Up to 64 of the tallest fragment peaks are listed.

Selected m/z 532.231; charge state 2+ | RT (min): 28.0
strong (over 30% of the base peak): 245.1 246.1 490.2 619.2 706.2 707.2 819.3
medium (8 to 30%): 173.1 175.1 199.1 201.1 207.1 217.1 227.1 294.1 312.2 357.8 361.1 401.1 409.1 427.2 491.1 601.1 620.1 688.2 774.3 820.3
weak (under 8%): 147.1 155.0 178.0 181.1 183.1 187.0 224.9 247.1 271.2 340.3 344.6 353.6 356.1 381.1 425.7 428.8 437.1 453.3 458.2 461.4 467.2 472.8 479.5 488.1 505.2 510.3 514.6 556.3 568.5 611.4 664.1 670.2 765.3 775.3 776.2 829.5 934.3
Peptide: EDLSEEDAR (secure, 99%)
Modifications: none
Formula: C41H66N12O21
Theoretical neutral mass: 1062.4465 Da
Share of listed intensity explained: 64%
Measured neutral mass: 1062.447 Da
What each peak is: 706.2 -> y6 | 246.1 -> y2 | 619.2 -> y5 | 490.2 -> y4 | 819.3 -> y7 | 245.1 -> b2 | 707.2 -> y6 13C | 620.1 -> y5 13C | 361.1 -> y3 | 227.1 -> b2-H2O | 601.1 -> y5-H2O | 820.3 -> y7 13C | 175.1 -> y1 | 688.2 -> y6-H2O | 217.1 -> a2 | 427.2 -> b4-H2O | 491.1 -> y4 13C | 934.3 -> y8

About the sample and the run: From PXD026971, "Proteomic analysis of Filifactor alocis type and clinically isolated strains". The biological material was derived from Filifactor alocis. The sample: material: cells; medium: fastidious anaerobe agar; time: 3 days; extract: tryptic digest (PreOmics iST). Protease: trypsin. Precursors were fragmented using HCD; instrument: Orbitrap Fusion. MS2 resolution: low (0.5 m/z tolerance).